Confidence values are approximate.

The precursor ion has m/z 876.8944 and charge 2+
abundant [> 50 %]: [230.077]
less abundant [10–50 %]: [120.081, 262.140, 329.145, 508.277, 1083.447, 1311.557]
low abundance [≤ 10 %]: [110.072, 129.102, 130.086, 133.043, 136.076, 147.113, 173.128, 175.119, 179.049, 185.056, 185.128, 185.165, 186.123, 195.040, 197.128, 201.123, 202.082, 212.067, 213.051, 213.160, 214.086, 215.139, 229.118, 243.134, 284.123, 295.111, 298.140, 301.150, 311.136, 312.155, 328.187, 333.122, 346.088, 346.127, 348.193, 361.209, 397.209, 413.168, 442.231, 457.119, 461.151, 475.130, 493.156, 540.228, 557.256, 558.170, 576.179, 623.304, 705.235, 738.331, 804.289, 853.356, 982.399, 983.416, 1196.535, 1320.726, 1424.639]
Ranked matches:
  ENVVDITEDDDFVDK (prob. 95%)
Elemental formula: C74H113N17O32; Calculated monoisotopic mass: 1751.7738 Da; Matched intensity: 33%; Backbone bonds with an ion: 11 of 14; From protein: Uncharacterized protein DDB_G0284459 (LOC118270373, A0A9R0D6F2); Residues: 306-320; Organism: Spodoptera frugiperda; Precursor neutral mass: 1751.774 Da; Residues the ladder does not order: E1-V4
Annotated peaks: Imm-F at 120.081, y1-H2O at 129.102, y1-NH3 at 130.086, y1 at 147.113, y2 at 262.140, VDI internal at 328.187, DDD internal at 346.088, TED internal at 346.127, y3 at 361.209, b4 at 442.231, TEDD internal at 461.151, EDDD internal at 475.130, DDDF internal at 493.156, y4 at 508.277, b5-NH3 at 540.228, b5 at 557.256, y5 at 623.304, y6 at 738.331, y7 at 853.356, y8 at 982.399, y9 at 1083.447, y10 at 1196.535, y11 at 1311.557

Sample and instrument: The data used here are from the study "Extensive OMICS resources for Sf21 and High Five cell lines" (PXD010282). Organisms in this study: Spodoptera frugiperda and Trichoplusia ni. Recorded for this sample: strain: Sf21; material: cells; extract: tryptic peptides, high pH reversed-phase prefractionated; method: MaxQuant Andromeda peak list, HCD FTMS. Enzyme used for proteolysis: trypsin. Note that fragments of known charge are reported as if singly charged.